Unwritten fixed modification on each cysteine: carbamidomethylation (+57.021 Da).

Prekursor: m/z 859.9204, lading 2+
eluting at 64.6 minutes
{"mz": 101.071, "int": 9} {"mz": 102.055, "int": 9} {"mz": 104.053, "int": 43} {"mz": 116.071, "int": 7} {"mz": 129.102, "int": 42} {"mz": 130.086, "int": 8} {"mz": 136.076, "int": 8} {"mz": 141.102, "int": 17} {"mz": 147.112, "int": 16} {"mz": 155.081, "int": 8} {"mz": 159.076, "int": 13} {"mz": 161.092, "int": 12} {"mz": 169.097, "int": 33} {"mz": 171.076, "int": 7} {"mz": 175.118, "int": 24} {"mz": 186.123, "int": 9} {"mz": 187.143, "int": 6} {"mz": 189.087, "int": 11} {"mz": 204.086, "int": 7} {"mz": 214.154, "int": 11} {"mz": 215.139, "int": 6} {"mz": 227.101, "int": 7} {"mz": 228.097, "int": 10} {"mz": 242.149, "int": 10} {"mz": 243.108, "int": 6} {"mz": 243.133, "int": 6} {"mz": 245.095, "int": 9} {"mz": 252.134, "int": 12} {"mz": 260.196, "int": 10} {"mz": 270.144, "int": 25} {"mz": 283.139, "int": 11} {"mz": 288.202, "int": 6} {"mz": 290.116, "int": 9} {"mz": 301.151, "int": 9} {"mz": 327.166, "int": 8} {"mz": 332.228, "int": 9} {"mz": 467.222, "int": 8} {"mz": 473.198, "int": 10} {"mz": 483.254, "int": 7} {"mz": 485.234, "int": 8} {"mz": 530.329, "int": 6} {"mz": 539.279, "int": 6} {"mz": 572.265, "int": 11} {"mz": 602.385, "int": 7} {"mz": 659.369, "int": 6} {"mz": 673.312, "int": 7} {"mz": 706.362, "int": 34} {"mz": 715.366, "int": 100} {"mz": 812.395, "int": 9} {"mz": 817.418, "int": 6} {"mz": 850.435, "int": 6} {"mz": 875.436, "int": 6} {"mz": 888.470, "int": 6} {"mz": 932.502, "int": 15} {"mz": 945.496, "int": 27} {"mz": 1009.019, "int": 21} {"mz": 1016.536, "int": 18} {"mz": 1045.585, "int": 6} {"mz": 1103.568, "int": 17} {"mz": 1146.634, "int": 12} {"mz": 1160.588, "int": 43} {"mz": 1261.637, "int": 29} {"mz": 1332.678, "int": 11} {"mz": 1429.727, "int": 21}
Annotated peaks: y1 175.118, y2 288.202, y4 530.329, y5 659.369, y7 888.470, y8 945.496, y9 1016.536, y10 1103.568, y11 1160.588, y12 1261.637, y13 1332.678, y14 1429.727, y14(2+) 715.366, b2 159.076, b3 290.116, y14-18(2+) 706.362, int(PA-28) 141.102, int(PA) 169.097, int(EL-28) 215.139, int(EL) 243.133, int(PAT-18) 252.134, int(PAT) 270.144, int(PATG) 327.166, int(PATGSA) 485.234, imm Q 101.071, imm E 102.055, imm M 104.053
Sequence: TGMPATGSAGTQEELLR
Probability: 0.99
Close rivals: -
Modified residues: none
Molecular formula: C70H119N21O27S
Monoisotopic mass: 1717.8305 Da
Mass error: -2.5 ppm
Share of listed intensity explained: 60%
Cleavages seen: 13 of 16
Neutral mass: 1717.826 Da

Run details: Taxon: Homo sapiens. The sample: method: strong cation exchange fractionation; extract: strong cation exchange peptide fraction; fraction: SCX fraction 3. Fragmentation technique: HCD.